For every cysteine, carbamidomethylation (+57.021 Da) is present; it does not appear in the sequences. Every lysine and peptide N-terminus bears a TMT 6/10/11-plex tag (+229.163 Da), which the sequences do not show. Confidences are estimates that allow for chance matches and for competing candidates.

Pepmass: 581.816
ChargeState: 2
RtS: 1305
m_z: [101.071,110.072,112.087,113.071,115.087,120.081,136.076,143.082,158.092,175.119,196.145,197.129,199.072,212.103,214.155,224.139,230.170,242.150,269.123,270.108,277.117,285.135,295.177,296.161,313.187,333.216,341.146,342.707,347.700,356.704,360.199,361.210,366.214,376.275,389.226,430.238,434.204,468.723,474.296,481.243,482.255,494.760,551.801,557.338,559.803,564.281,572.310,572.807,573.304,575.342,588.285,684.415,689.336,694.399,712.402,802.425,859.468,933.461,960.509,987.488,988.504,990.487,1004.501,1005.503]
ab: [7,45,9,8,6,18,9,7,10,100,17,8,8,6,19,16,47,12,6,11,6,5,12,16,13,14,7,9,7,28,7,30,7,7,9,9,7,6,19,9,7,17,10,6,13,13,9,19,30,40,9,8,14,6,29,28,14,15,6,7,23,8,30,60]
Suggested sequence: MITHFER (secure)
Modified residues: only the fixed ones; Molecular formula: C49[13C]4H84N13[15N]O13S; Calculated mass: 1161.6168 Da; Intensity explained: 57%; Bonds covered: 6 of 6; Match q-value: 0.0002; Organism: Rattus norvegicus
Peak assignments: 110.07 is immonium H | 112.09 is immonium R-NH3 | 120.08 is immonium F | 158.09 is y1-NH3 | 175.12 is y1 | 230.17 is intact tag | 277.12 is internal-FE | 285.14 is internal-HF | 333.22 is a1 | 347.70 is b4-H2O 2+ | 356.70 is b4 2+ | 361.21 is b1 | 430.24 is b5 2+ | 434.20 is y3-NH3 | 474.30 is b2 | 494.76 is b6 2+ | 572.81 is precursor-H2O 2+ | 573.30 is precursor-NH3 2+ | 575.34 is b3 | 588.29 is y4 | 689.34 is y5 | 712.40 is b4 | 802.43 is y6 | 859.47 is b5 | 988.50 is b6

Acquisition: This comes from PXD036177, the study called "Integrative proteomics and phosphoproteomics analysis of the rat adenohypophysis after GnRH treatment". Sample organism: Rattus norvegicus. Sample conditions: material: adenohypophysis; multiplexed conditions: negative control and GnRH (gonadorelin) treated. Proteins were cut into peptides with trypsin. MS/MS on Q Exactive HF, fragmentation by HCD.